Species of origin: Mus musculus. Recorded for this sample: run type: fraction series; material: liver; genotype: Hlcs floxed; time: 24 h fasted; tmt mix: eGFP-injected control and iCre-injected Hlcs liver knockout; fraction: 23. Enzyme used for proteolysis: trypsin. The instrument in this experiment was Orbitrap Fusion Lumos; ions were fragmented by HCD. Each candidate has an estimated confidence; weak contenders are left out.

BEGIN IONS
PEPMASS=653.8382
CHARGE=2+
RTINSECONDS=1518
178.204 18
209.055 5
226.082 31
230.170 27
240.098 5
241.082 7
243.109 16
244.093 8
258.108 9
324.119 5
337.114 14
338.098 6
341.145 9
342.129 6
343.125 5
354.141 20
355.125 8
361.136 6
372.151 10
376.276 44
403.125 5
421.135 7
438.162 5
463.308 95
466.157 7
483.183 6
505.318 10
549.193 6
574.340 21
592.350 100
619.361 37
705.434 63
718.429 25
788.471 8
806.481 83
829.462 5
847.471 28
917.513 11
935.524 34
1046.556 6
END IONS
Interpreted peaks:
y1: 376.28
y2: 463.31
y3: 592.35
y4: 705.43
y5: 806.48
y6: 935.52
b2: 244.09
b3: 372.15
y3-H2O: 574.34
y5-H2O: 788.47
y6-H2O: 917.51
y7-NH3: 1046.56
b2-H2O: 226.08
b3-H2O: 354.14
b3-NH3: 355.13
b4-H2O: 483.18
int QE-H2O: 240.10
int NQ: 243.11
int QE: 258.11
tag ion: 230.17
What it could be:
* ENQETLESK(tmt): 0.99
Modified residues: a TMT 6/10/11-plex tag on K9
Chemical formula: C51[13C]4H92N13[15N]O22
Calculated monoisotopic mass: 1305.6615 Da
Error: +0.3 ppm
Intensity explained: 74%
Cleavages seen: 7 of 8
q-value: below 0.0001
Protein match: STE20-like serine/threonine-protein kinase (Slk, O54988)
Neutral mass: 1305.662 Da
Order taken from the database: E1-N2